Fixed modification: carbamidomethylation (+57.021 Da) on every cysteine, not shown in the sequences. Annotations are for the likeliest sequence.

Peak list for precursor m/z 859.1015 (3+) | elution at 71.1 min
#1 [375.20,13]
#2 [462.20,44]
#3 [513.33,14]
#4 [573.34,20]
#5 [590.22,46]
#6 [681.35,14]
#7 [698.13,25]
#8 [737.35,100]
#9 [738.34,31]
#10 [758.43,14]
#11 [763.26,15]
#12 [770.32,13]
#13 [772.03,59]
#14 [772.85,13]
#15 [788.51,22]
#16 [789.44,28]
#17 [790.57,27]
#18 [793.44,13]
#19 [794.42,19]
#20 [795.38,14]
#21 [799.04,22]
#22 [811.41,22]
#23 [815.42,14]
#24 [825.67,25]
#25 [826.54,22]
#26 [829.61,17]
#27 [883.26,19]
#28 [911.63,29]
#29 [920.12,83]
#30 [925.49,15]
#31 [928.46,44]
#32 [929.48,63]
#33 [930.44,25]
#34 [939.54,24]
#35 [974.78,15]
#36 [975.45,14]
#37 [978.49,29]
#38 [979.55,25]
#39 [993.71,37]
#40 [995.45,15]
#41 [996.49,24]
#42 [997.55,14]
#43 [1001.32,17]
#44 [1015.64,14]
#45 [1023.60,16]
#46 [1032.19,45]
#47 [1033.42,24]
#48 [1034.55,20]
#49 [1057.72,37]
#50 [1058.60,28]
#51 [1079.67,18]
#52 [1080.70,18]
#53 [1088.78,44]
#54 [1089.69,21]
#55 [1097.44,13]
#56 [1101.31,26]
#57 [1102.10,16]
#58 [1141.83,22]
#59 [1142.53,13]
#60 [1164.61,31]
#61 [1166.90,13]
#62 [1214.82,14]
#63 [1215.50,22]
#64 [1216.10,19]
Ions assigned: 737.35 = y6; 920.12 = b19^2+; 590.22 = y5; 1032.19 = y19^2+; 462.20 = y4; 1088.78 = y20^2+; 1057.72 = b21^2+; 993.71 = b20^2+; 738.34 = y6 isotope; 1164.61 = y10; 978.49 = y8; 939.54 = y17^2+; 996.49 = b11; 811.41 = b9; 794.42 = b9-17; 925.49 = b10; 513.33 = b6; 975.45 = y18^2+; 681.35 = b8-17; 997.55 = b11 isotope; 375.20 = y3; 793.44 = b9-18
Top candidate: GVSGVINALNATQDAGEQLFQSVEK
ID confidence: 0.99
Mods: none | Chemical formula: C110H179N31O40 | Calculated monoisotopic mass: 2574.2926 Da | Precursor error: -3.8 ppm | Cleavages seen: 13 of 24 | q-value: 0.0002 | Source protein: Paraflagellar rod component (TCDM_05730, V5BDF9) | Position in protein: 488-512

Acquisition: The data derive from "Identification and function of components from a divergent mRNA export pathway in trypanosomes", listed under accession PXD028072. The biological material was derived from Trypanosoma cruzi Dm28c. The study looks for protein interactors of the mRNA export factors TcSub2 and TceIF4AIII in Trypanosoma cruzi, to find new parts of the trypanosome mRNA maturation and export machinery. Each bait purification is paired with a wild-type control purification. Experimental condition: strain: Dm28c; genotype: wild type. The protease here was trypsin. MS/MS acquired on LTQ Orbitrap XL ETD. Fragment masses are of low resolution, good to about 0.5 m/z.